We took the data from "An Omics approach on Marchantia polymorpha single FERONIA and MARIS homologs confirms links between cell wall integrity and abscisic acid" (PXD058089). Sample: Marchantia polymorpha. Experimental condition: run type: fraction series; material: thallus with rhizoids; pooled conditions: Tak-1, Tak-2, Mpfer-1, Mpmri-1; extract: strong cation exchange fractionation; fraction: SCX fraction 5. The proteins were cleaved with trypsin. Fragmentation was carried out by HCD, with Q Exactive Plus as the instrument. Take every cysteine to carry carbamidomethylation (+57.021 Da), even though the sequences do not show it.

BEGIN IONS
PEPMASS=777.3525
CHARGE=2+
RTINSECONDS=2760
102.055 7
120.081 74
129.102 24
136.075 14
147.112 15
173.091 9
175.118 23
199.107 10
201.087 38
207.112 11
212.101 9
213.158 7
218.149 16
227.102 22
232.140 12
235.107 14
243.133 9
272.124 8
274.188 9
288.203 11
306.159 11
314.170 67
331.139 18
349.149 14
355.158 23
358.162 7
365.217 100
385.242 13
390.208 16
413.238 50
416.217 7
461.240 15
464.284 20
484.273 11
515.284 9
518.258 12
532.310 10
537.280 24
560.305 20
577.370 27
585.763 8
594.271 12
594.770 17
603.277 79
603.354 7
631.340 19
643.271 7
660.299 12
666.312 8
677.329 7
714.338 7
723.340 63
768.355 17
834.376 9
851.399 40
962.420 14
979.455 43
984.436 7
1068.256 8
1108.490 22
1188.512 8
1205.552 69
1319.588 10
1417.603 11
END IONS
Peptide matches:
#1 FSNPEQQGEFTNR | 99%
PTMs: none
Chemical formula: C66H96N20O24
Bonds covered: 10 of 12
Assigned peaks: [(102.055, "imm. E"), (120.081, "imm. F"), (175.118, "y1+"), (199.107, "PE-CO internal"), (207.112, "a2+"), (212.101, "NP internal"), (227.102, "PE internal"), (235.107, "b2+"), (331.139, "b3-H2O+"), (349.149, "b3+"), (355.158, "PEQ internal"), (390.208, "y3+"), (537.280, "y4+"), (594.271, "y10-H2O++"), (594.770, "y10-NH3++"), (603.277, "y10++"), (660.299, "y11++"), (666.312, "y5+"), (723.340, "y6+"), (834.376, "y7-NH3+"), (851.399, "y7+"), (962.420, "y8-NH3+"), (979.455, "y8+"), (1108.490, "y9+"), (1188.512, "y10-NH3+"), (1205.552, "y10+"), (1319.588, "y11+")]